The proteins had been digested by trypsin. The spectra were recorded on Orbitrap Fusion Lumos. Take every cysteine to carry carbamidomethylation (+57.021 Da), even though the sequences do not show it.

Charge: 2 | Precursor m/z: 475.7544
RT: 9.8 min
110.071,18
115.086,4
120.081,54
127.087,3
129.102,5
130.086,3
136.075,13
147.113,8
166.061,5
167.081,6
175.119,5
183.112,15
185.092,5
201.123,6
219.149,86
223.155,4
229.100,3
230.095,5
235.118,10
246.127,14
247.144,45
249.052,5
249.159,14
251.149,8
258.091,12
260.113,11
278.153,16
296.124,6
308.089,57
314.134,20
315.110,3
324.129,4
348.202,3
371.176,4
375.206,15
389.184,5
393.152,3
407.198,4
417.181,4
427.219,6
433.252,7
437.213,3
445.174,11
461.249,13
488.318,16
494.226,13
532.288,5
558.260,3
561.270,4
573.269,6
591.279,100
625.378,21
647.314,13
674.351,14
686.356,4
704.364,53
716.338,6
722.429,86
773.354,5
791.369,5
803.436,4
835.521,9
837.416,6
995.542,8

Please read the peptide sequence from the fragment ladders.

The precursor at m/z 475.7544 with charge 2+ has a neutral mass of 949.494 Da.

Reading from the C-terminal end, the y series starts at water plus a proton (19.018):
y1 147.113: +128.095 = K
y2 278.153: +131.040 = M
y3 407.198: +129.045 = E
y4 494.226: +87.028 = S
y5 591.279: +97.053 = P
y6 704.364: +113.085 = L/I
y7 803.436: +99.072 = V
Remaining mass between the last y ion and MH+: 147.07 = F

The match is FVIPSEMK (calculated mass 949.494 Da). The masses do not tell L from I, so that choice is not read from the ladders.

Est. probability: 99%
Fragment annotation: Imm-F 120.081, y(1)-H2O 129.102, y(1)-NH3 130.086, y(1) 147.113, int(PS-H2O) 167.081, int(PS) 185.092, a(2) 219.149, b(2) 247.144, y(2) 278.153, int(PSE-H2O) 296.124, int(PSE) 314.134, y(3)-H2O 389.184, y(3) 407.198, int(IPSE) 427.219, int(PSEM) 445.174, y(4) 494.226, y(5)-H2O 573.269, y(5) 591.279, y(6)-H2O 686.356, y(6) 704.364, y(7) 803.436